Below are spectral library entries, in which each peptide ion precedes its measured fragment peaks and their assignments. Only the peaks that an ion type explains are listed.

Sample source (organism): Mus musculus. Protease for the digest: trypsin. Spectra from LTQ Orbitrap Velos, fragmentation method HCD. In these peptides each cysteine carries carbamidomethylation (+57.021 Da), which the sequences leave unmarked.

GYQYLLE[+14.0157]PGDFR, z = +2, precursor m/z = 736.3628
120.081	553	imm F
136.076	579	imm Y
158.092	107	y(1)-NH3
175.119	379	y(1)
193.097	426	a(2)
199.180	121	LL-CO internal
221.091	227	b(2)
227.176	78	LL internal
264.136	85	YQ-CO internal
292.129	141	YQ internal
305.161	104	y(2)-NH3
322.187	999	y(2)
349.150	173	b(3)
405.213	70	QYL internal
574.261	143	y(5)-NH3
591.289	338	y(5)
734.348	178	y(6)
847.429	284	y(7)
960.508	152	y(8)
1123.576	140	y(9)
Est. probability: 90%

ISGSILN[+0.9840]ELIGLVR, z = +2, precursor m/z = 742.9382
173.128	391	a(2)
175.119	820	y(1)
183.111	248	b(2)-H2O
199.178	400	IL-CO internal
201.122	513	b(2)
227.176	351	IL internal
240.133	305	b(3)-H2O
327.165	660	b(4)-H2O
444.285	298	y(4)
557.371	289	y(5)
670.444	300	y(6)
799.497	506	y(7)
914.513	955	y(8)
1027.633	999	y(9)
1284.776	271	y(12)
Est. probability: 99%

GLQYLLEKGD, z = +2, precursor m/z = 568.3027
84.045	338	imm E-H2O
84.081	359	imm K-NH3
86.097	999	imm L/I
101.071	790	imm Q
102.055	63	imm E
134.045	80	y(1)
136.076	253	imm Y
143.118	990	a(2)
171.113	372	b(2)
191.066	64	y(2)
299.171	223	b(3)
302.136	55	y(3)-NH3
315.168	51	EKG internal
319.162	566	y(3)
405.215	74	LQY internal
430.193	109	y(4)-H2O
448.200	154	y(4)
561.288	121	y(5)
674.374	58	y(6)
Est. probability: 99%

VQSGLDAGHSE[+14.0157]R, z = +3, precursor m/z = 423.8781
101.071	174	imm Q
110.071	681	imm H
158.092	129	y(1)-NH3
175.119	847	y(1)
211.107	333	b(2)-NH3
228.134	242	b(2)
258.146	182	SGL internal
266.123	147	AGH internal
271.637	440	y(4)²⁺
286.140	219	GLD internal
300.150	272	y(5)²⁺
318.178	252	y(2)
335.667	405	y(6)²⁺
353.155	172	AGHS internal
373.170	136	SGLD internal
393.180	316	y(7)²⁺
405.209	883	y(3)
542.270	374	y(4)
599.290	891	y(5)
670.325	999	y(6)
785.352	951	y(7)
Est. probability: 90%